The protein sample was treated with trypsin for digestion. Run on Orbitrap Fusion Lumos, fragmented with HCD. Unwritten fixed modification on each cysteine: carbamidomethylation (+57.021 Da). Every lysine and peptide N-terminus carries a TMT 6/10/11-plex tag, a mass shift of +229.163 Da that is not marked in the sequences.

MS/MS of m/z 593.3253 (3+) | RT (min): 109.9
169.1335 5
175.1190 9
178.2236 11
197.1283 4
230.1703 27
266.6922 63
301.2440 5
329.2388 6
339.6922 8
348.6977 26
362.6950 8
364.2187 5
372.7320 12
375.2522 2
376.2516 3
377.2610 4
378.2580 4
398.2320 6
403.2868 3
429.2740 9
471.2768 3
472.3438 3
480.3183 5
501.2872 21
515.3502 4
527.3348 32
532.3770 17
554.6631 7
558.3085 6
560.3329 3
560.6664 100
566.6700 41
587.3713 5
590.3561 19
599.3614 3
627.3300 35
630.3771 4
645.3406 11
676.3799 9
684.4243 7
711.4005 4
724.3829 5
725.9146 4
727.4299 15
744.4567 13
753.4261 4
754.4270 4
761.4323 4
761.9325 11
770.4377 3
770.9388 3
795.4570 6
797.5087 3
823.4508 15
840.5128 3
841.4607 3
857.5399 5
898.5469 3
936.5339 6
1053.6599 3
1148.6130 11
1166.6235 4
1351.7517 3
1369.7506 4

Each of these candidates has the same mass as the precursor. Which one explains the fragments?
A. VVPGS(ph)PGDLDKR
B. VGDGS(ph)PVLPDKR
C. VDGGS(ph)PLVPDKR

B
Matched b and y ions stand at 4 for A, 12 for B and 10 for C.

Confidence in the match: near certain
Marked peaks:
mz,ion
560.6664,parent-H3PO4³⁺
266.6922,y2²⁺
627.3300,b5-H3PO4
527.3348,y7²⁺
230.1703,intact tag
501.2872,b3
590.3561,y9-H3PO4²⁺
532.3770,y2
823.4508,b7-H3PO4
727.4299,y4-NH3
744.4567,y4
372.7320,y4²⁺
1148.6130,b10-H3PO4
429.2740,y5²⁺
175.1190,y1
676.3799,y11-H3PO4²⁺
329.2388,b1
936.5339,b8-H3PO4
558.3085,b4
724.3829,b6-H3PO4
301.2440,a1
857.5399,y5
169.1335,int PV-CO
364.2187,y4-NH3²⁺
197.1283,int PV
515.3502,y2-NH3
630.3771,y3-NH3
1053.6599,y7
840.5128,y5-NH3
1351.7517,y11-H3PO4